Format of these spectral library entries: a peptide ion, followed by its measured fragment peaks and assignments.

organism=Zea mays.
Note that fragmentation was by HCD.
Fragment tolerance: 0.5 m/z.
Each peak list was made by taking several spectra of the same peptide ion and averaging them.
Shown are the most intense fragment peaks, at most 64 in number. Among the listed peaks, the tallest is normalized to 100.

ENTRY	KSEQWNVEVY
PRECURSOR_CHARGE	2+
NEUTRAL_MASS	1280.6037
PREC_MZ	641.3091
m/e       rel_int   annotation
136.01    72        Y immonium
182.10    88        y1
186.19    8
231.14    9
281.22    37        y2
418.32    44
456.30    12        b4-NH3
514.27    6
519.29    7
529.35    10
624.40    5
659.42    20        b5
677.33    9
694.49    22
744.43    10
756.43    23        b6-NH3
773.46    51        b6
774.47    17        b6 isotope
823.55    18
844.59    10
855.47    17        b7-NH3
872.51    59        b7
873.48    24        b7 isotope
938.56    50
939.61    13
967.49    5
983.55    17        b8-H2O
984.53    22        b8-NH3
1001.54   100       b8
1002.52   35        b8 isotope
1049.61   12        y8-NH3
1067.62   61
1068.61   19
1100.63   20        b9
1168.67   43
1169.66   14
1178.67   4
P(correct): 99%

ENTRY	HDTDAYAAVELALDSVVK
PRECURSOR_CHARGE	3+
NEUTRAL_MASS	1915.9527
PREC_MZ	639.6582
m/e       rel_int   annotation
129.38    8
130.24    5
135.92    17
143.11    7
147.17    10        y1
157.16    6
171.07    8
185.20    8
187.23    4
201.23    5
215.22    4
229.14    15
246.17    12        y2
253.20    7         b2
284.18    6
298.18    5
300.23    7
352.18    7         b6^2
369.30    4
387.63    31        b7^2
388.39    5
397.25    4
413.32    5
415.23    4
423.28    26        b8^2
432.35    21        y4
468.31    6
469.27    9         b4
472.82    20        b9^2
486.39    8
512.07    4
537.38    8
540.29    24        b5
541.29    5         b5 isotope
547.43    22        y5
548.53    4         y5 isotope
593.54    6
597.32    4
611.34    4
629.48    6         b12^2
660.48    30        y6
661.47    9         y6 isotope
675.31    8         a6
703.36    40        b6
704.41    9         b6 isotope
731.53    43        y7
732.48    11        y7 isotope
746.45    8
774.41    55        b7
775.46    11        b7 isotope
817.48    10        a8
844.61    34        y8
845.44    100       b8
846.46    23        b8 isotope
944.53    18        b9
945.50    4         b9 isotope
955.70    8
973.63    36        y9
974.67    11        y9 isotope
1072.69   8         y10
1073.59   34        b10
1074.57   8         b10 isotope
1143.82   4         y11
1257.73   4         b12
P(correct): 99%